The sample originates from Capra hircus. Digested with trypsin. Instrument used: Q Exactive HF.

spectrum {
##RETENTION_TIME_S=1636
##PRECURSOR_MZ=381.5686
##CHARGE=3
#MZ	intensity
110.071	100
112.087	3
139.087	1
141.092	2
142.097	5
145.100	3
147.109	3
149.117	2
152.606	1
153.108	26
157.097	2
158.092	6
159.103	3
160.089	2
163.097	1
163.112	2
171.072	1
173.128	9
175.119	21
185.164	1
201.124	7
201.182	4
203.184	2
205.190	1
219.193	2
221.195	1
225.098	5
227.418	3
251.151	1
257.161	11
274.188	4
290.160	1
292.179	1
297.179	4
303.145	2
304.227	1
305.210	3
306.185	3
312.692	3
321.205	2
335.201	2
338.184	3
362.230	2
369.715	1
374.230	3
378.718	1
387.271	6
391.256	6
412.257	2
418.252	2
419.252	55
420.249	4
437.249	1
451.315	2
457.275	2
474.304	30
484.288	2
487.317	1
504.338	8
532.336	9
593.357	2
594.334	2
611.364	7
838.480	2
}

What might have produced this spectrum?
[+304.2054]-NLHSIVR
Confidence in the match: 0.99

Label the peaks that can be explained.
- immonium H, 110.071
- immonium R-NH3, 112.087
- y1-NH3, 158.092
- internal SI-CO, 173.128
- y1, 175.119
- internal SI, 201.124
- internal HS, 225.098
- internal LH, 251.151
- y2-NH3, 257.161
- y2, 274.188
- y5-H2O^2, 297.179
- tag ion, 305.210
- y5^2, 306.185
- b3^2, 335.201
- internal LHS, 338.184
- b4-H2O^2, 369.715
- b4^2, 378.718
- y3, 387.271
- a1, 391.256
- b1, 419.252
- internal HSIV, 437.249
- y4-NH3, 457.275
- y4, 474.304
- a2, 504.338
- b2, 532.336
- y5-H2O, 593.357
- y5-NH3, 594.334
- y5, 611.364

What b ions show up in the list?
b1, b2, b3 and b4.

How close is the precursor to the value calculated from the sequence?
The error is -3.0 ppm, given a calculated m/z of 381.5698.